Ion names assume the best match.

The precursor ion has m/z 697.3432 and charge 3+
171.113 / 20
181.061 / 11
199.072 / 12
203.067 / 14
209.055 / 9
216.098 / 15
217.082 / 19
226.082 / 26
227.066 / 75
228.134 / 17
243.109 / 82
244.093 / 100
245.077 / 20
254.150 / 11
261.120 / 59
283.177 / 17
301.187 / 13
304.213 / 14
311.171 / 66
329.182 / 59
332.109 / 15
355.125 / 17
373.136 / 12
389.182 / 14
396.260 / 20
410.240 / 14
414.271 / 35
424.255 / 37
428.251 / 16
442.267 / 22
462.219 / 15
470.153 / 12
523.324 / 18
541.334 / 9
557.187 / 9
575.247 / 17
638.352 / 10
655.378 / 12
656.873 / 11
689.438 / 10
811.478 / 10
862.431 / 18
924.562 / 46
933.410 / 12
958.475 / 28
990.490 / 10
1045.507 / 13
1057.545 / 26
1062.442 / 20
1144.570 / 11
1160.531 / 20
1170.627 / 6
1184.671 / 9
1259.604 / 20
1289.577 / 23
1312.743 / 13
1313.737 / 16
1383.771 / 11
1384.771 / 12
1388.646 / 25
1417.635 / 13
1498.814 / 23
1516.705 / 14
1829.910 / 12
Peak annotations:
261.120	y2 +QN
171.113	b2 +LG
228.134	b3 +G
329.182	b4 +T
442.267	b5 +I
541.334	b6 +V
655.378	b7 +N
924.562	b9 +IR
1184.671	b11 +PY
1312.743	b12 +Q
656.873	b12(2+)
1383.771	b13 +A
1498.814	b14 +D
1829.910	b17 +SN(deam)E
243.109	y2-H2O
244.093	y2-NH3
373.136	y3-NH3
1417.635	y12-H2O
311.171	b4-H2O
424.255	b5-H2O
523.324	b6-H2O
638.352	b7-NH3
301.187	a4
414.271	a5
1045.507	precursor(2+)
203.067	int. DS
216.098	int. GGT
217.082	int. N(deam)E-CO
227.066	int. N(deam)E-H2O
245.077	int. N(deam)E
332.109	int. SN(deam)E
389.182	int. PYQ
428.251	int. TIVN
575.247	int. PYQAD
1313.737	b12+i
1384.771	b13+i
Assignment: LGGTIVNIRPYQADSN(deam)EQN (confidence 0.85); alternatively LGGTIVNIRPYQADSNEQN(deam) (confidence 0.05)
PTMs: deamidation on N16 | Calculated monoisotopic mass: 2089.0076 Da | Mass error: +0.1 ppm | Protein: Phycobilisome 8.9 kDa linker polypeptide, phycocyanin-associated, rod (cpcD, P73202) | Position in protein: 65-83 | Precursor neutral mass: 2089.008 Da | Order not fixed by the main ion series: L1-G2, I8-R9, P10-Y11, S15-E17, Q18-N19

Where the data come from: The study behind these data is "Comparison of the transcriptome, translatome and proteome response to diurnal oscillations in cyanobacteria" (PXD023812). Sample origin: Synechocystis sp. PCC 6803 substr. GT-I. Proteins were proteolysed with trypsin. How were the spectra acquired? On Q Exactive HF, using HCD.